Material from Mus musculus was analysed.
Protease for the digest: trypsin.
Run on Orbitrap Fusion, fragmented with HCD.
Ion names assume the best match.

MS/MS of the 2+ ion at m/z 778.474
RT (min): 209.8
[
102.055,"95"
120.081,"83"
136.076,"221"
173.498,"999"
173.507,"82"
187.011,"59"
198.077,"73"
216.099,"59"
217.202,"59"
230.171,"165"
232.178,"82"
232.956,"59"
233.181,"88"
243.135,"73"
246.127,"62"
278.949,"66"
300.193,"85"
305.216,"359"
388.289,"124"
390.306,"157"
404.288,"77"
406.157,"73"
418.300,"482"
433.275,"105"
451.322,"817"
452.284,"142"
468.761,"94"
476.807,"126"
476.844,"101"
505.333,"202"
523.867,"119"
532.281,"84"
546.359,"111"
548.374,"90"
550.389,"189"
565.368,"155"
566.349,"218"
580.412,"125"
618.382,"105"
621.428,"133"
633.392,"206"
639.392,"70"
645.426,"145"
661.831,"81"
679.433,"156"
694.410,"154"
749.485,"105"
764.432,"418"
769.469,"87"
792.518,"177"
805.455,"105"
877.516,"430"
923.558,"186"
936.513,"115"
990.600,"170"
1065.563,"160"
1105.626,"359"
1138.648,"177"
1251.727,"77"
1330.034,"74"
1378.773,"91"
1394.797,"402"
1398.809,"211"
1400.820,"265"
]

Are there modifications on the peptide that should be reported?
Yes, the peptide carries a TMTpro tag on the N-terminus and a TMTpro tag on K8.

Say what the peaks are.
305.216 cleaved tag | 390.306 a1 | 418.300 b1 | 451.322 y1 | 505.333 b2 | 566.349 y2 | 633.392 b3 | 679.433 y3 | 764.432 b4 | 769.469 parent-H2O^2 | 792.518 y4 | 877.516 b5 | 923.558 y5 | 990.600 b6 | 1105.626 b7 | 1138.648 y7

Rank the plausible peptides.
* [TMTpro]-LSQMILDK[TMTpro] (99%)

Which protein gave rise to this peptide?
26S proteasome non-ATPase regulatory subunit 11 (Psmd11, Q8BG32), residues 365 to 372.

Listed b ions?
b1, b2, b3, b4, b5, b6 and b7.

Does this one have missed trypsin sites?
No missed sites.

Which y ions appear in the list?
y1, y2, y3, y4, y5 and y7.